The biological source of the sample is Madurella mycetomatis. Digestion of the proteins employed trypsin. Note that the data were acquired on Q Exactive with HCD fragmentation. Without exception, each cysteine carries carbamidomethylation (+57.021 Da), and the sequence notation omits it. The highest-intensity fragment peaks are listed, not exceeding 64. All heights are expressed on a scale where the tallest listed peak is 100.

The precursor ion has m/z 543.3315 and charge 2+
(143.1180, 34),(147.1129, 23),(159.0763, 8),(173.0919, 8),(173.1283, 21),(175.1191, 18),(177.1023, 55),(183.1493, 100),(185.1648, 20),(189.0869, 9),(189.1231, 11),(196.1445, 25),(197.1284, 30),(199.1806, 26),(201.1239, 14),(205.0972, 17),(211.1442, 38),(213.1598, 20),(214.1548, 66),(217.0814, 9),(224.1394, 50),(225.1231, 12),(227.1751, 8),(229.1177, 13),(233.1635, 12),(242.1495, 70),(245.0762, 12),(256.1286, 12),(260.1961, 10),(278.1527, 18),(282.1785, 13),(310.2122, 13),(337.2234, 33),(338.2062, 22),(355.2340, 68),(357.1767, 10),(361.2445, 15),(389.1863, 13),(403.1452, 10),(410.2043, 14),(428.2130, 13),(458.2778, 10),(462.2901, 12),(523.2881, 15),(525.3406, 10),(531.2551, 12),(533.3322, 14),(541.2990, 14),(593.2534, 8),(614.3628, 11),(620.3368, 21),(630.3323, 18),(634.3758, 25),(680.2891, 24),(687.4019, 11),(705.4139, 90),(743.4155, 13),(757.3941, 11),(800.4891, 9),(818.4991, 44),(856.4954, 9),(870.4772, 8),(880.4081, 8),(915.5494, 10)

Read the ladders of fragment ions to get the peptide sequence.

Converting the precursor at m/z 543.3315 (2+) to neutral mass gives 1084.648 Da.

y series, reading in from the C-terminus, initial value water plus a proton (19.018):
y1 147.1129: +128.0951 = K
y2 260.1961: +113.0832 = L/I
y3 361.2445: +101.0484 = T
y4 462.2901: +101.0456 = T
y5 533.3322: +71.0421 = A
y6 634.3758: +101.0436 = T
y7 705.4139: +71.0381 = A
y8 818.4991: +113.0852 = L/I
y9 915.5494: +97.0503 = P
Spacing between the final y ion and MH+: 170.11 = possibly A + V, or G + L/I (order not shown)

From these steps alone: [gap 170.11]PLATATTLK. Mass does not tell L from I, so L stands for either.

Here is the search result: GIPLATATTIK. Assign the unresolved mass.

170.11 = GI (calculated 170.106)
Calculated mass 1084.649 Da; observed 1084.648 Da.

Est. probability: 0.99
Fragment ions: a2 = 143.1180 | y1 = 147.1129 | y2 = 260.1961 | int. PLA = 282.1785 | y3 = 361.2445 | y9^2 = 458.2778 | y4 = 462.2901 | y5 = 533.3322 | y6 = 634.3758 | y7-H2O = 687.4019 | y7 = 705.4139 | y8-H2O = 800.4891 | y8 = 818.4991 | y9 = 915.5494